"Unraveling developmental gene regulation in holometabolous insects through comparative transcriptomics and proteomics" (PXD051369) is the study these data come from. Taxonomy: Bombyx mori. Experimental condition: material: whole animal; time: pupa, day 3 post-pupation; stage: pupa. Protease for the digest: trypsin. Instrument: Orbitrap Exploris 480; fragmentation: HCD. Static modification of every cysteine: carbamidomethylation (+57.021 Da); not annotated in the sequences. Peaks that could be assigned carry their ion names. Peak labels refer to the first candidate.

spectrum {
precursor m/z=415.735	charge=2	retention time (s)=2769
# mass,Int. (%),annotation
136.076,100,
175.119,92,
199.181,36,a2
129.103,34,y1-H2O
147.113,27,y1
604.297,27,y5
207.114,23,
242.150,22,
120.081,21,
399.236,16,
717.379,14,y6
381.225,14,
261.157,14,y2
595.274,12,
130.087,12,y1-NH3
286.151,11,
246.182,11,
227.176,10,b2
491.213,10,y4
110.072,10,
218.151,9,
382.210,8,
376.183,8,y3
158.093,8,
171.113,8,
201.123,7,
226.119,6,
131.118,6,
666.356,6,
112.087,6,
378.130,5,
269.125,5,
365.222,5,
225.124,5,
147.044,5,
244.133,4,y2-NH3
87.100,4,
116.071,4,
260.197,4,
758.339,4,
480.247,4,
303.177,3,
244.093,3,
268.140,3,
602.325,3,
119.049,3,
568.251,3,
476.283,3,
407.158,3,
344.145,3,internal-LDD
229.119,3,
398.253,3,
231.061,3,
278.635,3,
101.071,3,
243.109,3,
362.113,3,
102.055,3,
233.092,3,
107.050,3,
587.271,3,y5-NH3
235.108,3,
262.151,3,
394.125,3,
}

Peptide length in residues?
The peptide has 7 residues.

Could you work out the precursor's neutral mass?
It is 829.455 Da, since (m/z − 1.00728) × 2 gives that value.

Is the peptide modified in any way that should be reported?
No, none to report.

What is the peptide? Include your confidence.
1) ILLDDNK, 95%

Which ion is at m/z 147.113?
m/z 147.113 is y1: the last residue (K), charge 1+.

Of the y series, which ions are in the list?
y1, y2, y3, y4, y5 and y6.